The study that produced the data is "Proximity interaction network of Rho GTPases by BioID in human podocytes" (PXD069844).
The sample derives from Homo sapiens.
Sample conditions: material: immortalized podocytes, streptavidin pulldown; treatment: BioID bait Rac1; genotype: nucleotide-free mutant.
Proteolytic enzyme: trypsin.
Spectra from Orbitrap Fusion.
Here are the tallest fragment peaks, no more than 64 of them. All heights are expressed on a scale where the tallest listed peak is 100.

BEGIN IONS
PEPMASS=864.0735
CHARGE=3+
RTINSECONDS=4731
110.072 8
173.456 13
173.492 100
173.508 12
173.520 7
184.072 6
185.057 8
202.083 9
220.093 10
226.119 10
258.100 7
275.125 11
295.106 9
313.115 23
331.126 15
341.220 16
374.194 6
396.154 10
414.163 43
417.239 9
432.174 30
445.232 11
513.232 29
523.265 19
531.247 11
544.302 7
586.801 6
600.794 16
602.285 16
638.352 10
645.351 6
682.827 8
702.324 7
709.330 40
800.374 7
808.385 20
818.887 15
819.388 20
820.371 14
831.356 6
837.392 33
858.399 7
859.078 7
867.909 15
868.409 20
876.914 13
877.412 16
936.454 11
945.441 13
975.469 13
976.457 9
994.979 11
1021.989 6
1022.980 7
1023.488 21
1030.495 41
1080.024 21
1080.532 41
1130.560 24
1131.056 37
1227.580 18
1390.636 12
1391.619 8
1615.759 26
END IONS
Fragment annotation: 523.265 [y4] | 709.330 [y6] | 837.392 [y7] | 936.454 [y8] | 1023.488 [y9] | 1227.580 [y11] | 1390.636 [y12] | 1615.759 [y14] | 808.385 [y14²⁺] | 876.914 [y15²⁺] | 945.441 [y16²⁺] | 994.979 [y17²⁺] | 1030.495 [y18²⁺] | 1080.024 [y19²⁺] | 1130.560 [y20²⁺] | 331.126 [b3] | 432.174 [b4] | 531.247 [b5] | 602.285 [b6] | 975.469 [b9] | 600.794 [b11²⁺] | 877.412 [b16²⁺] | 819.388 [y7-H2O] | 820.371 [y7-NH3] | 867.909 [y15-H2O²⁺] | 1021.989 [y18-NH3²⁺] | 185.057 [b2-H2O] | 313.115 [b3-H2O] | 414.163 [b4-H2O] | 513.232 [b5-H2O] | 702.324 [b13-NH3²⁺] | 818.887 [b15-H2O²⁺] | 868.409 [b16-H2O²⁺] | 858.399 [parent-NH3³⁺] | 226.119 [int. PQ] | 275.125 [int. HH] | 374.194 [int. VHH] | 445.232 [int. AVHH] | 110.072 [immonium H] | 1080.532 [y19²⁺ iso1] | 1131.056 [y20²⁺ iso1]
Interpretation: [+27.9949]-SSQTVAVHHPQYGFSVQGEYQGR, 80%; else S[+27.9949]SQTVAVHHPQYGFSVQGEYQGR, 5%; else SS[+27.9949]QTVAVHHPQYGFSVQGEYQGR, 5%